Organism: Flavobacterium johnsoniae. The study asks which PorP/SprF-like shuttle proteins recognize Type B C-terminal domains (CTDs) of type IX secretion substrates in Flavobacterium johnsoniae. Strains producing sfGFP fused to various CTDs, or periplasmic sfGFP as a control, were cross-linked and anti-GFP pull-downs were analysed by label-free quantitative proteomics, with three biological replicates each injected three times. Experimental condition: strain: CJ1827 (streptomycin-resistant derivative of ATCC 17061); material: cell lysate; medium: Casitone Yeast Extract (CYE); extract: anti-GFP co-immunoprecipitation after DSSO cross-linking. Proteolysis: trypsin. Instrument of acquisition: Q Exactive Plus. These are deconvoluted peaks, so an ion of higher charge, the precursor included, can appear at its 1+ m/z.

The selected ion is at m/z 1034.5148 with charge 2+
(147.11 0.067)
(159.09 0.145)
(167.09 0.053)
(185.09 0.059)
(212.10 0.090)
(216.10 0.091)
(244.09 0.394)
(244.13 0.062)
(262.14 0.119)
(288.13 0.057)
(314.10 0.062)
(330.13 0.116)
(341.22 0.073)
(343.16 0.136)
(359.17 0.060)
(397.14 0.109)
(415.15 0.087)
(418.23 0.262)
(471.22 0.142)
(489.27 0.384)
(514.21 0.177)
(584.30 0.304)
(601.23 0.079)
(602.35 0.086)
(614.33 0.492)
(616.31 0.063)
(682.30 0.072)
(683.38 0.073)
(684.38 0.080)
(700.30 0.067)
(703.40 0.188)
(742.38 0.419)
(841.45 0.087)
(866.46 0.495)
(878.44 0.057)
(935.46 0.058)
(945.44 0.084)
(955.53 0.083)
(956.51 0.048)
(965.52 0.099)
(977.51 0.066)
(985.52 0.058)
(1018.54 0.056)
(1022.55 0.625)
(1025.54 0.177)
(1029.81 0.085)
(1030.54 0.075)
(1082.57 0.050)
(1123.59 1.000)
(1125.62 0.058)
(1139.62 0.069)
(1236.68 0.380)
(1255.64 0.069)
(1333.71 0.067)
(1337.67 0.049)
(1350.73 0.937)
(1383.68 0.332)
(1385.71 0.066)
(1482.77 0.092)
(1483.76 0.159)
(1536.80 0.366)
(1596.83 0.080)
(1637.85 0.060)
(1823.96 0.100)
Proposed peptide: VDDTTWNLTGVYTIAGVS(+27.99)K, high
Elemental formula: C92H142N22O32; Calculated monoisotopic mass: 2067.0161 Da; Matched intensity: 56%; Bonds covered: 15 of 18; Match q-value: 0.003; From protein: YceI-like domain-containing protein (SAMN05444388_101122, A0A1M5FVA0); Neutral mass: 2067.015 Da
Assigned peaks: 147.11 = y(1), 159.09 = immonium W, 244.13 = y(2)-H2O, 262.14 = y(2), 288.13 = internal TW, 330.13 = b(3), 341.22 = internal IAGV, 343.16 = internal AGVS(+27.99), 418.23 = y(4), 489.27 = y(5), 514.21 = b(5)-H2O, 602.35 = y(6), 700.30 = b(6)-H2O, 703.40 = y(7), 866.46 = y(8), 945.44 = b(8), 965.52 = y(9), 1022.55 = y(10), 1123.59 = y(11), 1236.68 = y(12), 1333.71 = y(13)-NH3, 1350.73 = y(13), 1536.80 = y(14), 1637.85 = y(15)